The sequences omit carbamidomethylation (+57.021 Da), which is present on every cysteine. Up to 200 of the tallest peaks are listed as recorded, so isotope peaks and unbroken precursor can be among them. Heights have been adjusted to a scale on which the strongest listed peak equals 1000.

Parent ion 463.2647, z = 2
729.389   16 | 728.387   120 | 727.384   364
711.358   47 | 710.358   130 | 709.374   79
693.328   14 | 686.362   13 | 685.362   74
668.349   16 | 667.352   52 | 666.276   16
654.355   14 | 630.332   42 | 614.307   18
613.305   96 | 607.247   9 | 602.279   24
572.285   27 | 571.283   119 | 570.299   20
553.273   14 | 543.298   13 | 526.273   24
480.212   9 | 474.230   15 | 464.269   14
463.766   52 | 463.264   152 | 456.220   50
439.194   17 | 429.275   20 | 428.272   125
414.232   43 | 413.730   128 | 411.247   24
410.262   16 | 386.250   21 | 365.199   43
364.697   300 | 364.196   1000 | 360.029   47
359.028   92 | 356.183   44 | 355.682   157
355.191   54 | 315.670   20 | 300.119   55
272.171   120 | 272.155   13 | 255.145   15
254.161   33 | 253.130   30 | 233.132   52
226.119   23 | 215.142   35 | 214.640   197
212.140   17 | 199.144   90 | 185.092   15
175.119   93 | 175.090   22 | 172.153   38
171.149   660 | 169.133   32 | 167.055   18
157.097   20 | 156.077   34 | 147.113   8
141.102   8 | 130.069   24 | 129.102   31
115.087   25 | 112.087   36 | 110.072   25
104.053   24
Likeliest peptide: VVPSDRPR (confidence 99%)
Formula: C39H68N14O12; Error: +0.8 ppm; Intensity explained: 79%; Bond coverage: 7 of 7; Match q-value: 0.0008; From protein: NAD(P)H-quinone oxidoreductase subunit I (ndhI, Q31NJ5); Species: Synechococcus elongatus; Precursor neutral mass: 924.515 Da; Cleavage: one end was not made by the enzyme
Fragment ions:
112.09: immonium R-NH3
157.10: int. PS-CO
171.15: a2
172.15: a2 13C
175.12: y1
185.09: int. PS
199.14: b2
254.16: y2-H2O
255.15: y2-NH3
272.16: y4++
272.17: y2
300.12: int. PSD
315.67: y5++
355.19: y6-H2O++
355.68: y6-NH3++
356.18: y6-NH3++ 13C
364.20: y6++
364.70: y6++ 13C
365.20: y6++ 13C2
410.26: y3-H2O
411.25: y3-NH3
413.73: y7++
414.23: y7++ 13C
428.27: y3
429.28: y3 13C
456.22: int. PSDR
463.26: precursor++
463.77: precursor++ 13C
464.27: precursor++ 13C2
526.27: y4-NH3
543.30: y4
553.27: int. PSDRP
613.31: y5-NH3
614.31: y5-NH3 13C
630.33: y5
654.36: b6
709.37: y6-H2O
710.36: y6-NH3
711.36: y6-NH3 13C
727.38: y6
728.39: y6 13C
729.39: y6 13C2

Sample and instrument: Sample source (organism): Synechococcus elongatus PCC 7942 = FACHB-805. Experimental condition: strain: PCC 7942; material: isolated thylakoid membranes; genotype: wild type; medium: BG11; treatment: growth light (40 µmol photons m-2 s-1); time: 14 days. Protease: trypsin. The data come from Q Exactive.